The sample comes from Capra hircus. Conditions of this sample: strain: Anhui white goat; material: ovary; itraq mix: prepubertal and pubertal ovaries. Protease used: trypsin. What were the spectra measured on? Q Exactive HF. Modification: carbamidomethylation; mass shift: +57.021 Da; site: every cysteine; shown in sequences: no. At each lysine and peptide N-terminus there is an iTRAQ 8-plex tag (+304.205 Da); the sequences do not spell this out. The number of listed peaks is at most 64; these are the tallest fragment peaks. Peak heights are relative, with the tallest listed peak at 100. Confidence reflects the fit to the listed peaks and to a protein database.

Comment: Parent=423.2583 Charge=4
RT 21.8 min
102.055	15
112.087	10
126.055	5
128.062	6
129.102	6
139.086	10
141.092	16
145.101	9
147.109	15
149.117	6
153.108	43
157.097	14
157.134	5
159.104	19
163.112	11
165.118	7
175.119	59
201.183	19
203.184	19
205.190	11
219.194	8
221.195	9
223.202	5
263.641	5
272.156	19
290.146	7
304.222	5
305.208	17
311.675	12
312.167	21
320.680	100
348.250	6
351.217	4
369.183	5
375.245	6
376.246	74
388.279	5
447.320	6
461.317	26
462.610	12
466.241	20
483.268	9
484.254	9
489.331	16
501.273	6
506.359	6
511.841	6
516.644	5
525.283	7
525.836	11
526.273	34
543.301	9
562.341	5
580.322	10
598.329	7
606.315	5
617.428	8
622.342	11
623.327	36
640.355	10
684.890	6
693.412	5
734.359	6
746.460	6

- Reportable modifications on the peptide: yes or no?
  Negative.

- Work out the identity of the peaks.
  y1 +R 175.119, y2 +D 290.146, y4 +PR 543.301, y4++ 272.156, y5 +P 640.355, y5++ 320.680, b1 +A 376.246, b2 +L 489.331, b3++ +K 461.317, b4++ +E 525.836, y4-H2O 525.283, y4-NH3 526.273, y4-NH3++ 263.641, y5-H2O 622.342, y5-NH3 623.327, y5-H2O++ 311.675, y5-NH3++ 312.167, a1 348.250, int. PPR 351.217, int. PPRD 466.241, imm. E 102.055, imm. R-NH3 112.087

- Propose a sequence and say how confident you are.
  ALKEPPRDR (confident)

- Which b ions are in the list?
  b1, b2, b3 and b4.

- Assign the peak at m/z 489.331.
  m/z 489.331 corresponds to b2, i.e. the first 2 residues (AL), charge 1+.

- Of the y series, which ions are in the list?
  y1, y2, y4 and y5.